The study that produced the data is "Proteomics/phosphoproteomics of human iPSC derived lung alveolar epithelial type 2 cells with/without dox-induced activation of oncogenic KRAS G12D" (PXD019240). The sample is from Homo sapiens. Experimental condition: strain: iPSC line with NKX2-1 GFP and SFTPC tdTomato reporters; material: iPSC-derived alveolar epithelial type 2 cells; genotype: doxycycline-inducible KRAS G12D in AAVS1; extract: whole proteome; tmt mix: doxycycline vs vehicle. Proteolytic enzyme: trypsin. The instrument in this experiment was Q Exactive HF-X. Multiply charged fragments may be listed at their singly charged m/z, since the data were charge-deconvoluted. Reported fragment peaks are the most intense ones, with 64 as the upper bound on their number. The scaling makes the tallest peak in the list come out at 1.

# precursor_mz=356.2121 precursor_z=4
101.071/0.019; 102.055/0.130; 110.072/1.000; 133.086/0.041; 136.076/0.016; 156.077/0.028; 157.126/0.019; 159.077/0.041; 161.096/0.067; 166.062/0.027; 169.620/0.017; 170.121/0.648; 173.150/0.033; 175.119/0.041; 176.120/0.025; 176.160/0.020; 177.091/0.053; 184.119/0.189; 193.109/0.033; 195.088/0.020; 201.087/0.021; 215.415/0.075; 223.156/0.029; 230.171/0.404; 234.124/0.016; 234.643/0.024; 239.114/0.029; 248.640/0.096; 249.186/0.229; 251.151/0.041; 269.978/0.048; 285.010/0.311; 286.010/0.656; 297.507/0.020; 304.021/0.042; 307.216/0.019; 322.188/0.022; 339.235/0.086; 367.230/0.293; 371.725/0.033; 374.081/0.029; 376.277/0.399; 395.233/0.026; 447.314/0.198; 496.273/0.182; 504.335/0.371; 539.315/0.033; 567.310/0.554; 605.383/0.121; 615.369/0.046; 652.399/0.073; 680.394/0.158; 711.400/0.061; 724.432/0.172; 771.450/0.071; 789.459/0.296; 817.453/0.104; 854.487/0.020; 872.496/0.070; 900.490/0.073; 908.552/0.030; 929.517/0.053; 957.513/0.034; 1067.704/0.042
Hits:
1. (tmt)-HEAIHTGAK(tmt): 99%
Modifications: a TMT 6/10/11-plex tag on the N-terminus and a TMT 6/10/11-plex tag on K9
Mass error: +0.0 ppm
Intensity explained: 64%
Bond coverage: 8 of 8
Observed mass: 1420.819 Da
Order not fixed by the main ion series: none
Identified fragments: 102.055 = imm. E | 110.072 = imm. H | 159.077 = int(TG) | 184.119 = b1++ | 201.087 = int(EA) | 223.156 = int(IH-CO) | 230.171 = whole tag | 239.114 = int(HT) | 248.640 = b2++ | 251.151 = int(IH) | 322.188 = int(AIH) | 339.235 = a1 | 367.230 = b1 | 371.725 = y5++ | 376.277 = y1 | 447.314 = y2 | 496.273 = b2 | 504.335 = y3 | 539.315 = a3 | 567.310 = b3 | 605.383 = y4 | 652.399 = a4 | 680.394 = b4 | 724.432 = y5-H2O | 789.459 = a5 | 817.453 = b5 | 900.490 = b6-H2O | 908.552 = y7-H2O | 957.513 = b7-H2O